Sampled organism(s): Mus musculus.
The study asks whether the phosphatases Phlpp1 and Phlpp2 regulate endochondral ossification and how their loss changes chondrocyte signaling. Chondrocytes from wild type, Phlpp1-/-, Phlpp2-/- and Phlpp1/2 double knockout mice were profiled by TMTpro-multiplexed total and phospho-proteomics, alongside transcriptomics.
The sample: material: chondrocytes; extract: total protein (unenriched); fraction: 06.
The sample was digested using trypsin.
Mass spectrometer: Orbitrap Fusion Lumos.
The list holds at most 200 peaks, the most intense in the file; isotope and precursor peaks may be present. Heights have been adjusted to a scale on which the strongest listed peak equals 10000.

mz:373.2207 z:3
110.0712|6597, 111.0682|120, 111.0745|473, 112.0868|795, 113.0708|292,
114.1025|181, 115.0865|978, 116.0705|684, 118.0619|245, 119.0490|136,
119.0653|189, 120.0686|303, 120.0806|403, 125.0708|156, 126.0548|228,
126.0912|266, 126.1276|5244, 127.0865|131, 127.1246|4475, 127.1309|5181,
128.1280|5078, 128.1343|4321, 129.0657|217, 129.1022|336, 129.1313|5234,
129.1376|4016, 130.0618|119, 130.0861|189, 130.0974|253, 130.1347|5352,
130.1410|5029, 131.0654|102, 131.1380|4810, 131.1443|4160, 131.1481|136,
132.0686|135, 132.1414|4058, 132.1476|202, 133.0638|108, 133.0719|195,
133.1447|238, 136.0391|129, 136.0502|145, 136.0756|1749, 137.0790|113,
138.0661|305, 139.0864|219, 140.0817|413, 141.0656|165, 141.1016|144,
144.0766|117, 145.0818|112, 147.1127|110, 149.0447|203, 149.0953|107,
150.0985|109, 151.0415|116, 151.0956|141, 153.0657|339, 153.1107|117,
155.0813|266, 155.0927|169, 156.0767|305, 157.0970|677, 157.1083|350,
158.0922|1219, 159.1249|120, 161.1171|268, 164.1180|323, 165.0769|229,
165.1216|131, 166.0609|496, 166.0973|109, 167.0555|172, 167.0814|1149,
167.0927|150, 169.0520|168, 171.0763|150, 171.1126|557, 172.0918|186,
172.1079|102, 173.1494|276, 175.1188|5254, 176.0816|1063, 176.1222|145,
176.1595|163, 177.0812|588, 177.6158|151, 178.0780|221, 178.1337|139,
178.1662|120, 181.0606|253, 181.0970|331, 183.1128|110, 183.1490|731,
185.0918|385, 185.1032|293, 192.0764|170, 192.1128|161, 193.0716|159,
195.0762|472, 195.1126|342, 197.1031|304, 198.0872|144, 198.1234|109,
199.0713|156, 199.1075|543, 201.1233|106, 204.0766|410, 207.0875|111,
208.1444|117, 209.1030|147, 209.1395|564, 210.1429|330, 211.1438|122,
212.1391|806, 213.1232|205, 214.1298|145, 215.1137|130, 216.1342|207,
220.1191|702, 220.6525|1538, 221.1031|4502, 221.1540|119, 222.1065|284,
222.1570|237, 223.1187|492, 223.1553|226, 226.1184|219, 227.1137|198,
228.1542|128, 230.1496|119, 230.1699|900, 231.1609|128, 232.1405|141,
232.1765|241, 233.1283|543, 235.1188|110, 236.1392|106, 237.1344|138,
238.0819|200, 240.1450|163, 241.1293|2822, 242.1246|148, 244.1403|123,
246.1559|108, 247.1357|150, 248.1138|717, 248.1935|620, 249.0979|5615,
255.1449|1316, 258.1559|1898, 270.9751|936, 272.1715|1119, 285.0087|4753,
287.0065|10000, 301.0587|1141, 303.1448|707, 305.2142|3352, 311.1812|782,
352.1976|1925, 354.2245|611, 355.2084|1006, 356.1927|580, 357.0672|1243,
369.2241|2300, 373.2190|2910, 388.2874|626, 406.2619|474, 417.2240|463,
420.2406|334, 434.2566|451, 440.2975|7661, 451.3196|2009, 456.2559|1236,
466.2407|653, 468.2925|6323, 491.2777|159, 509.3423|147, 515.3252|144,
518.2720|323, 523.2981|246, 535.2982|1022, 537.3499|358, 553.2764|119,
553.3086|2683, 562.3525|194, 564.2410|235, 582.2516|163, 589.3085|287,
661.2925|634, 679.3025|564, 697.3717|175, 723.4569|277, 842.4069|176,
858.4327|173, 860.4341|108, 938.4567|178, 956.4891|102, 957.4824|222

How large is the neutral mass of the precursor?
Applying (m/z − 1.00728) × 3 yields 1116.640 Da.

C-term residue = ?
The residue is arginine (R).

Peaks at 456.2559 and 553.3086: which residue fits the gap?
They sit 97.0527 apart, and that matches proline (P) (residue mass 97.0528).

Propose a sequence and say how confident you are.
TRPLPPSPPR - 99%

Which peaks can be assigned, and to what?
175.1188 y1, 272.1715 y2, 369.2241 y3, 456.2559 y4, 553.3086 y5, 258.1559 b2, 355.2084 b3, 468.2925 b4, 157.1083 y1-18, 158.0922 y1-17, 255.1449 y2-17, 352.1976 y3-17, 220.1191 y4-17(2+), 535.2982 y5-18, 240.1450 b2-18, 241.1293 b2-17, 440.2975 a4, 373.2190 prec(3+), 112.0868 immonium R-17, 126.1276 reporter, 127.1246 reporter, 127.1309 reporter, 128.1280 reporter, 128.1343 reporter, 129.1313 reporter, 129.1376 reporter, 130.1347 reporter, 130.1410 reporter, 131.1380 reporter, 131.1443 reporter, 131.1481 reporter, 132.1414 reporter, 132.1476 reporter, 133.1447 reporter, 176.1222 y1+i

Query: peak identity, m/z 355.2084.
The m/z 355.2084 peak is b3, meaning the first 3 residues (TRP), charge 1+.

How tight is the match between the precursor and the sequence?
With a calculated m/z of 373.2207, the error comes to -0.1 ppm.

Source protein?
Fibronectin type III domain-containing protein 3B (Fndc3b, Q6NWW9), residues 957 to 966.